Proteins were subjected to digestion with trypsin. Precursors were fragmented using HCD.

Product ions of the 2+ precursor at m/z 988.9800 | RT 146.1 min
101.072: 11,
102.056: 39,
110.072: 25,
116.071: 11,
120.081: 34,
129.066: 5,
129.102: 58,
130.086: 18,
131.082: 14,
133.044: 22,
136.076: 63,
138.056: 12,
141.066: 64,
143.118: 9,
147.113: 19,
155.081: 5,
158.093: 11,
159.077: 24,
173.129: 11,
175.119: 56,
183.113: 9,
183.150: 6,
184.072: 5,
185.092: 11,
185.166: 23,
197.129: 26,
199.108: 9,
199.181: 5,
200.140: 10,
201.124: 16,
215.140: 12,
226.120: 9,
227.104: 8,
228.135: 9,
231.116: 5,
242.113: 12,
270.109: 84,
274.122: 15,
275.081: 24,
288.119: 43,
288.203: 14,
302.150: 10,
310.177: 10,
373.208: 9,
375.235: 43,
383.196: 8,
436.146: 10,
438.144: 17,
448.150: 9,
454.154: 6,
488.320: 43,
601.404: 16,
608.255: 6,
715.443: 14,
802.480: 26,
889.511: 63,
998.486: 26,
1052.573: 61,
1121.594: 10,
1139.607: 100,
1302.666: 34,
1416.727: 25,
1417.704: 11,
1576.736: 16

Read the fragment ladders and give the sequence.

Precursor m/z 988.9800 at 2+ works out to 1975.945 Da neutral mass.

Series: y; read from: C-terminus; start: water plus a proton (19.018):
y1 175.119: +156.101 = R
y2 288.203: +113.084 = L/I
y3 375.235: +87.032 = S
y4 488.320: +113.085 = L/I
y5 601.404: +113.084 = L/I
y6 715.443: +114.039 = N
y7 802.480: +87.037 = S
y8 889.511: +87.031 = S
y9 1052.573: +163.062 = Y
y10 1139.607: +87.034 = S
y11 1302.666: +163.059 = Y
y12 1416.727: +114.061 = N
Subtracting the last y ion from MH+: 560.23 = a gap (residues unknown)

Series: b; read from: N-terminus; start: a proton (1.007):
b2 159.077: +158.070 = maybe A + S, or G + T; order not shown
b3 288.119: +129.042 = E

b 288.119 plus y 1416.727 differs from the neutral mass plus two protons by 273.11 = maybe C(+57.02) + L/I, or S + W; order not shown

What the steps support is [158.070]E[273.11]NYSYSSNLLSLR; they leave the rest open. Mass does not tell L from I, so L stands for either.

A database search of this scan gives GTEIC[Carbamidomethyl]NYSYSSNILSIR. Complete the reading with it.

158.070 = GT (calculated 158.069)
273.11 = IC[Carbamidomethyl] (calculated 273.115)
The peptide's calculated mass is 1975.931 Da.

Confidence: fairly high
Peak identities:
| m/z | ion |
|---|---|
| 102.056 | imm E |
| 131.082 | a2 |
| 133.044 | imm C(cam) |
| 136.076 | imm Y |
| 141.066 | b2-18 |
| 158.093 | y1-17 |
| 159.077 | b2 |
| 173.129 | LS-28 internal |
| 175.119 | y1 |
| 183.113 | LS-18 internal |
| 200.140 | NI-28 internal |
| 201.124 | LS internal |
| 228.135 | NI internal |
| 270.109 | b3-18 |
| 274.122 | IC[Carbamidomethyl] internal |
| 275.081 | C[Carbamidomethyl]N internal |
| 288.119 | b3 |
| 288.203 | y2 |
| 375.235 | y3 |
| 383.196 | b4-18 |
| 438.144 | C[Carbamidomethyl]NY internal |
| 488.320 | y4 |
| 601.404 | y5 |
| 715.443 | y6 |
| 802.480 | y7 |
| 889.511 | y8 |
| 1052.573 | y9 |
| 1121.594 | y10-18 |
| 1139.607 | y10 |
| 1302.666 | y11 |
| 1416.727 | y12 |
| 1576.736 | y13 |